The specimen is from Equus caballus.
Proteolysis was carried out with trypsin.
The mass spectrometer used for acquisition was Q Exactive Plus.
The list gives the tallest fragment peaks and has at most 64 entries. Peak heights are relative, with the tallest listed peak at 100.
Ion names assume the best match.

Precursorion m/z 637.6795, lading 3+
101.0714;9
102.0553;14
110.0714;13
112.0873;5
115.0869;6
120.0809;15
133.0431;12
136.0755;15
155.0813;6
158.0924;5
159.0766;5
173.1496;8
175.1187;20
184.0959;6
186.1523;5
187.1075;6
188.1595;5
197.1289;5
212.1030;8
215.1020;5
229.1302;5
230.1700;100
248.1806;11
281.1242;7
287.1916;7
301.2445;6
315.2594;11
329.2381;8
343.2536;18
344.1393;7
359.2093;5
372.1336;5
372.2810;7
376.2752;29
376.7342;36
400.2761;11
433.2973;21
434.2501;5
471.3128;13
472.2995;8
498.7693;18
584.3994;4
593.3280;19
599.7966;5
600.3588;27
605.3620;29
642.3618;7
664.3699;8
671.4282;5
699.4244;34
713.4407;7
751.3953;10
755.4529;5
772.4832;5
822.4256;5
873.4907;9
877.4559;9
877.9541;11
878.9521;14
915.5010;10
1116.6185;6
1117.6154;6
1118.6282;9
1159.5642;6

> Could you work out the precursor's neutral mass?
1910.017 Da, from (m/z − 1.00728) × 3.

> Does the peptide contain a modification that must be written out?
Yes, this peptide carries a TMT 6/10/11-plex tag on the N-terminus and a TMT 6/10/11-plex tag on K10.

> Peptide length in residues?
12 amino acid residues.

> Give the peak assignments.
230.1700 = cleaved tag, 376.7342 = y4++, 175.1187 = y1+, 343.2536 = b1+, 498.7693 = y6++, 136.0755 = imm(Y), 102.0553 = imm(E), 471.3128 = b2+, 315.2594 = a1+, 915.5010 = b6+, 101.0714 = imm(Q), 713.4407 = b4+, 1159.5642 = b8+, 599.7966 = y8++, 112.0873 = imm(R-NH3), 158.0924 = y1-NH3+, 434.2501 = y5++, 584.3994 = b3+

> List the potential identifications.
- [+229.1629]-LQLESDEDGK[+229.1629]YR 99%

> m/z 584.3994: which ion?
m/z: 584.3994 | Ion: b3+ | Description: the first 3 residues (LQL), charge 1+

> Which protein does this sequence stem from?
Lipid-binding serum glycoprotein N-terminal domain-containing protein (LOC111769984, A0A9L0SGN5), residues 200 to 211; number of other genes with the same peptide: 1.